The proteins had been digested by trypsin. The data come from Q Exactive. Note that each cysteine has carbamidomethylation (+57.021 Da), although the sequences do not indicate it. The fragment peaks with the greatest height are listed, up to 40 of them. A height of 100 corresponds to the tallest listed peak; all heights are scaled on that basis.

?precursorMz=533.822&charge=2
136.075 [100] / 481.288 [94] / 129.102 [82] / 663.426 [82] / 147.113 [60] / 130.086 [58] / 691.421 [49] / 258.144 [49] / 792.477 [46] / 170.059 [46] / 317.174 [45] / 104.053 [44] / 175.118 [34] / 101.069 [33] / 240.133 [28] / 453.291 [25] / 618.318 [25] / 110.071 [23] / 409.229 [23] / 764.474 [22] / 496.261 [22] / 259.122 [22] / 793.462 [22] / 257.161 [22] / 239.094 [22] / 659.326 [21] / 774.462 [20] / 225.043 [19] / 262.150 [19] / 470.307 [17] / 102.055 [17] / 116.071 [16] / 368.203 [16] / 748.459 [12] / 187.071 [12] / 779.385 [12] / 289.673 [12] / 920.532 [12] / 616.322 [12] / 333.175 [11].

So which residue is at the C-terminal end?
Lysine, symbol K.

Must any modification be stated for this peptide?
No, nothing to report.

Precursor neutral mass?
A neutral mass of 1065.629 Da follows from (m/z − 1.00728) × 2.

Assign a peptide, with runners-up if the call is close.
RPNLPITQK
How sure: high, 99%

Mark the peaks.
mz,ion
101.07,Imm-Q
129.10,y_1-H2O
130.09,y_1-NH3
147.11,y_1
257.16,y_2-H2O
258.14,y_2-NH3
289.67,b_5 2+
368.20,b_3
453.29,a_4
481.29,b_4
663.43,a_6
691.42,b_6
764.47,a_7
774.46,b_7-H2O
792.48,b_7
920.53,b_8

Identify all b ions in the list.
b3, b4, b5, b6, b7 and b8.

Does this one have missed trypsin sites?
No missed sites.